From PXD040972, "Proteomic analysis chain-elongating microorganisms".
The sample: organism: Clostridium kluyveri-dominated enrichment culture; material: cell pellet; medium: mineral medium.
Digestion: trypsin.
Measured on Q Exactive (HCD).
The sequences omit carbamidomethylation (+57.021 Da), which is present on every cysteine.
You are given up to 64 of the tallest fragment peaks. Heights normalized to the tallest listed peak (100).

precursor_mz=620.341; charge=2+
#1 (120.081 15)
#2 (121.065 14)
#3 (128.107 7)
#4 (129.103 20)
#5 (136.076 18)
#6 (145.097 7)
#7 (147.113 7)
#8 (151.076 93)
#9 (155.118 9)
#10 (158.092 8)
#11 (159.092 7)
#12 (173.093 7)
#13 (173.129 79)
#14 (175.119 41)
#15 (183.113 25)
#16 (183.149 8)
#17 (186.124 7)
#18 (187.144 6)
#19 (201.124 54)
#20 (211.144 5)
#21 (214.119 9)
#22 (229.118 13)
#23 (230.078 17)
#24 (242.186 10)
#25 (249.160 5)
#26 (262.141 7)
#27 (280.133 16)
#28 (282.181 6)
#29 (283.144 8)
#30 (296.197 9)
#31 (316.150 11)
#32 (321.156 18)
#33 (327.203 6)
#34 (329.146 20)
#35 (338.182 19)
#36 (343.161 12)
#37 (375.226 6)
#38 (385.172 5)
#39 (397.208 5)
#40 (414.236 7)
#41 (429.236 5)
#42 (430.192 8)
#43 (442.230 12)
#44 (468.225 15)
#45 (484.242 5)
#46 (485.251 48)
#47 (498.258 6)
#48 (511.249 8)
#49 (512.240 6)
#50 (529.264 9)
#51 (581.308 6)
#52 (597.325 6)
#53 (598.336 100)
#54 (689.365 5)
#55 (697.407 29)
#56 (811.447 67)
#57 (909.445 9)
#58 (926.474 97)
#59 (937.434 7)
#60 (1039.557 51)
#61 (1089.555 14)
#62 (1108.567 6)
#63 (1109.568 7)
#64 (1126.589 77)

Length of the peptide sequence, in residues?
10 residues in total.

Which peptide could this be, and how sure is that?
ISIDNVIFYR - 0.99

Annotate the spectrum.
y1+ at 175.119 | y2+ at 338.182 | y3+ at 485.251 | y4+ at 598.336 | y5+ at 697.407 | y6+ at 811.447 | y7+ at 926.474 | y8+ at 1039.557 | y9+ at 1126.589 | b2+ at 201.124 | b4+ at 429.236 | y1-NH3+ at 158.092 | y2-NH3+ at 321.156 | y3-NH3+ at 468.225 | y4-NH3+ at 581.308 | y7-NH3+ at 909.445 | y9-NH3+ at 1109.568 | b2-H2O+ at 183.113 | b3-H2O+ at 296.197 | a2+ at 173.129 | internal NV-CO at 186.124 | internal NV at 214.119 | internal ID at 229.118 | internal DN at 230.078 | internal SID at 316.150 | internal NVI at 327.203 | internal DNV at 329.146 | internal IDN at 343.161 | internal SIDN at 430.192 | internal IDNV at 442.230 | imm F at 120.081 | imm Y at 136.076

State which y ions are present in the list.
y1, y2, y3, y4, y5, y6, y7, y8 and y9.

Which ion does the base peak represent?
For m/z 598.336, the assignment is y4+: the last 4 residues (IFYR), charge 1+.

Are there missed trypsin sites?
No.